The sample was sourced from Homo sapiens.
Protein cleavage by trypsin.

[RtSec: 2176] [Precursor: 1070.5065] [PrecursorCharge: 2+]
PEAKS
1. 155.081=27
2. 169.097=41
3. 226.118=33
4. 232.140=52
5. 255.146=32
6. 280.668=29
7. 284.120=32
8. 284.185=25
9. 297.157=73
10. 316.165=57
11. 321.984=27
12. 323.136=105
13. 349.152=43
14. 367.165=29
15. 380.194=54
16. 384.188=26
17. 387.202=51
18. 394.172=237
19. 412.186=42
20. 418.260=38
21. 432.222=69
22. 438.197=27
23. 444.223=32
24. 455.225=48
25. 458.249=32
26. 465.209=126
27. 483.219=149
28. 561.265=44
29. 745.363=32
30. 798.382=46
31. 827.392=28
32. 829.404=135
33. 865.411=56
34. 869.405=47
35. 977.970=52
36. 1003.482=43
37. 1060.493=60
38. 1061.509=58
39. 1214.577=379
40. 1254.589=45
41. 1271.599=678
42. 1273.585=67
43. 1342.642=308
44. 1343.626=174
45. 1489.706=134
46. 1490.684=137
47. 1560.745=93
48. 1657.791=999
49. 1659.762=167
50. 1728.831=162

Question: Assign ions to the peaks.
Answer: 232.14 [y2+], 432.22 [y4+], 561.27 [y5+], 1003.48 [y11+], 1060.49 [y12+], 1214.58 [y14+], 1271.60 [y15+], 1342.64 [y16+], 1489.71 [y17+], 745.36 [y17++], 1560.75 [y18+], 1657.79 [y19+], 829.40 [y19++], 1728.83 [y20+], 284.12 [b3+], 412.19 [b5+], 483.22 [b6+], 798.38 [b9+], 869.41 [b10+], 1254.59 [y15-NH3+], 323.14 [b4-H2O+], 394.17 [b5-H2O+], 465.21 [b6-H2O+], 384.19 [a5+], 455.23 [a6+], 1061.51 [parent-H2O++], 155.08 [int(GP)], 169.10 [int(AP)], 226.12 [int(PGA)], 297.16 [int(PGAA)], 316.17 [int(PAF)], 387.20 [int(APAF)], 444.22 [int(PAFAG)]

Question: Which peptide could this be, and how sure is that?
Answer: EGPGAAPAFAGPGGGGSGALEAEGR
Est. probability: 99%
Not ruled out: none found

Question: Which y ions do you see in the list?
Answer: y2, y4, y5, y11, y12, y14, y15, y16, y17, y18, y19 and y20.

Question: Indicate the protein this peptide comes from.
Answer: Membrane-associated guanylate kinase, WW and PDZ domain-containing protein 2 (MAGI2, Q86UL8), residues 1381 to 1405.

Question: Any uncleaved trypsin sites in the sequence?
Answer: It has none.